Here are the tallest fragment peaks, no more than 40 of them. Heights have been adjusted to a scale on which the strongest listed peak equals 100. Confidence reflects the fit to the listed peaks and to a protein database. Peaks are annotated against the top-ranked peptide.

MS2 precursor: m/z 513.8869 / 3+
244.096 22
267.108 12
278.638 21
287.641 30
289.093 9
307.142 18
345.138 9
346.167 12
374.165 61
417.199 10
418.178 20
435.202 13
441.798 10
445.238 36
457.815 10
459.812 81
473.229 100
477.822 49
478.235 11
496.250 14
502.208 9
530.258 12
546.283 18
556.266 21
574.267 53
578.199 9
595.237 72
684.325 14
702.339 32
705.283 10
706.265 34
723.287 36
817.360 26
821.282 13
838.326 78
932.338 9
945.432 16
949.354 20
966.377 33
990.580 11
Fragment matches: b5-H2O^2 = 278.638 | b5^2 = 287.641 | y2 = 307.142 | internal-TQD = 345.138 | a3 = 346.167 | b3 = 374.165 | y3-NH3 = 418.178 | y3 = 435.202 | a4 = 445.238 | b4 = 473.229 | a5 = 546.283 | b5-H2O = 556.266 | b5 = 574.267 | y4-NH3 = 578.199 | y4 = 595.237 | b6-H2O = 684.325 | b6 = 702.339 | y5-NH3 = 706.265 | y5 = 723.287 | b7 = 817.360 | y6-NH3 = 821.282 | y6 = 838.326 | b8 = 945.432 | y7-NH3 = 949.354 | y7 = 966.377
Putative peptide: RGC(cam)VTQDQC(cam)QC(cam)K
Reliability: confident
Modified residues: carbamidomethylation on C3, carbamidomethylation on C9 and carbamidomethylation on C11
Precursor mass error: +0.0 ppm
Intensity explained: 74%
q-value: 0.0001
Measured neutral mass: 1538.639 Da
Stretches of unproven order: R1-C3, C11-K12

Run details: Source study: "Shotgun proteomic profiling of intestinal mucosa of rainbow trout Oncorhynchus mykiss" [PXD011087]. The sample was sourced from Oncorhynchus mykiss. Sample conditions: material: posterior intestinal mucosa; treatment: mock exposure (sterile tryptic soya broth); time: 3 days post exposure; extract: FASP tryptic digest. Protease for the digest: trypsin. The instrument in this experiment was TripleTOF 5600.